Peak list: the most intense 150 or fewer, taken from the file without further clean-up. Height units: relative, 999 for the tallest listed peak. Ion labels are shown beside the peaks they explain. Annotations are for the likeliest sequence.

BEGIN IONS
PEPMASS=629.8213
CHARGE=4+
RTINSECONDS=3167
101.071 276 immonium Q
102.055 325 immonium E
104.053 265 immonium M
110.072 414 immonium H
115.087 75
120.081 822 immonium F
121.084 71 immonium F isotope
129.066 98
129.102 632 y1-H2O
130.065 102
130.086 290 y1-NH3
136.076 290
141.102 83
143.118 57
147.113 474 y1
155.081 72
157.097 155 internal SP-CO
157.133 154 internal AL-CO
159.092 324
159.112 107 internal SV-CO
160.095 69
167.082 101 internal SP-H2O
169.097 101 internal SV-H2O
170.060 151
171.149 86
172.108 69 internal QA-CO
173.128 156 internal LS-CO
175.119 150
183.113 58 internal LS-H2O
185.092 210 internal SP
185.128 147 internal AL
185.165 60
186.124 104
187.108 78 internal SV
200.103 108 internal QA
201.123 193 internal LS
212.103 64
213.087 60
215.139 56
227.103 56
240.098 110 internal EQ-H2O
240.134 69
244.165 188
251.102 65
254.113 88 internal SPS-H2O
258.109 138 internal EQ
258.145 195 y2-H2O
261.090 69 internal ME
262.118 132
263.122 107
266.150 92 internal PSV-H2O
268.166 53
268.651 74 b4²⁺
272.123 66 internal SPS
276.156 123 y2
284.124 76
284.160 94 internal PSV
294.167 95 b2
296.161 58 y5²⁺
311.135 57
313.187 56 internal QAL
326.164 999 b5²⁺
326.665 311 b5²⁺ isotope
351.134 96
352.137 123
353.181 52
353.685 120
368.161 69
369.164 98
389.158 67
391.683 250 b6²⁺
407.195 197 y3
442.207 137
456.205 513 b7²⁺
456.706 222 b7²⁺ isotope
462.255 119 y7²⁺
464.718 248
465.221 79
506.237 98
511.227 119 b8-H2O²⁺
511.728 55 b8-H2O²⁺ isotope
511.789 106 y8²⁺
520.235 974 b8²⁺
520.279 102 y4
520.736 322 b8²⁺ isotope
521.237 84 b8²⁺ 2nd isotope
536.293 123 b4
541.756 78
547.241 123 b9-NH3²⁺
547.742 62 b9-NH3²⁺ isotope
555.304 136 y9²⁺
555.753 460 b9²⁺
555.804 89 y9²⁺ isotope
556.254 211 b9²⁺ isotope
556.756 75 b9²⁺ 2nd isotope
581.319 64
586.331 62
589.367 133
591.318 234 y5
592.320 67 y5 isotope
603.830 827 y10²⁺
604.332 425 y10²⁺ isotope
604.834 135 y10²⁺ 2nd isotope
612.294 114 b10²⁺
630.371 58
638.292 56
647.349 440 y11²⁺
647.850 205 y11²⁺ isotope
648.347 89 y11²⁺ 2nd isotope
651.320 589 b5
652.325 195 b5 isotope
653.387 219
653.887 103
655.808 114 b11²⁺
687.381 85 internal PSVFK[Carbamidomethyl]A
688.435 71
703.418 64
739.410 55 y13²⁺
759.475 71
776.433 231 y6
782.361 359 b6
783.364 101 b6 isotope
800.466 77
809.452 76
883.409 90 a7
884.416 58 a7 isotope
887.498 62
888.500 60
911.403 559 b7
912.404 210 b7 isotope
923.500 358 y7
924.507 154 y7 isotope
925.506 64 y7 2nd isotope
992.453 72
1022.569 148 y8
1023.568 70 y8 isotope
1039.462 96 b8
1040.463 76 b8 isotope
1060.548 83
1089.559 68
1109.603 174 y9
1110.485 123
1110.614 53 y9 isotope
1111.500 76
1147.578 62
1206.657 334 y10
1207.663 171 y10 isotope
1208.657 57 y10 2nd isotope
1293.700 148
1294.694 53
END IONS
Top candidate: HRLEDMEQALSPSVFK[Carbamidomethyl]AIMEK
Reliability: 90%
Alternative assignments: none close
Modified residues: carbamidomethylation on K16 | Molecular formula: C109H178N30O34S2 | Calculated monoisotopic mass: 2515.2563 Da | Error: -0.1 ppm | Explained intensity: 77% | Cleavages seen: 18 of 20 | Protein: Plasma protease C1 inhibitor (SERPING1, P05155) | Taxon: Homo sapiens | Order not shown by the fragments: H1-R2, L3-E4

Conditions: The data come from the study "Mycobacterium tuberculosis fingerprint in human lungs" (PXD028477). The study covers Homo sapiens and Mycobacterium tuberculosis H37Rv. Sample details: material: exhaled breath condensate; extract: total protein, trypsin digest. Enzymatic digestion was performed using trypsin. Source instrument: Q Exactive HF-X.